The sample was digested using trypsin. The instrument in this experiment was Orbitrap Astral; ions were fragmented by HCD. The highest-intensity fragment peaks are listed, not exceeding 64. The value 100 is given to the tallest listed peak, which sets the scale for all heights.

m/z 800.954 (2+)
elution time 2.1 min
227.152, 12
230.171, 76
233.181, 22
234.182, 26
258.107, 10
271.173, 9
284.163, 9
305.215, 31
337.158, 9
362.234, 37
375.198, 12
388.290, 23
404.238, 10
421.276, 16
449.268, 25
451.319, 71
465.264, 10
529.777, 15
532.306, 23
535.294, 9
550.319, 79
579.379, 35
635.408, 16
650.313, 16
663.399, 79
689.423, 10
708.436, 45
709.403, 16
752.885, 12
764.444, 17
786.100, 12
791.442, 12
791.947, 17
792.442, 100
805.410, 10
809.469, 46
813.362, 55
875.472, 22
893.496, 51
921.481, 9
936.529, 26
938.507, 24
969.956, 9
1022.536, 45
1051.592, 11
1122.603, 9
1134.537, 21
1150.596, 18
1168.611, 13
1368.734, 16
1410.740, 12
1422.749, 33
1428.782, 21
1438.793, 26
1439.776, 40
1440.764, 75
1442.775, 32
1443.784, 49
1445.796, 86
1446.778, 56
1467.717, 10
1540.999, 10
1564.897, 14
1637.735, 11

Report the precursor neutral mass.
Neutral mass: 1599.893 Da; formula: (m/z − 1.00728) × 2.

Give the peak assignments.
451.319 y1 | 579.379 y2 | 809.469 y4 | 938.507 y5 | 1051.592 y6 | 362.234 b1 | 449.268 b2 | 550.319 b3 | 663.399 b4 | 792.442 b5 | 893.496 b6 | 1022.536 b7 | 1150.596 b8 | 791.442 y4-H2O | 921.481 y5-NH3 | 532.306 b3-H2O | 875.472 b6-H2O | 421.276 a2 | 635.408 a4 | 764.444 a5 | 1122.603 a8 | 791.947 parent-H2O(2+) | 258.107 int(EQ) | 305.215 tag ion

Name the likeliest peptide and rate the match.
(tmtpro)-GSTIETEQK(tmtpro)
Match confidence: 0.99

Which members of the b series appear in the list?
b1, b2, b3, b4, b5, b6, b7 and b8.

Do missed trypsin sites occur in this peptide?
No.

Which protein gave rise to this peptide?
Protein enabled homolog (ENAH, Q8N8S7), residues 462 to 470.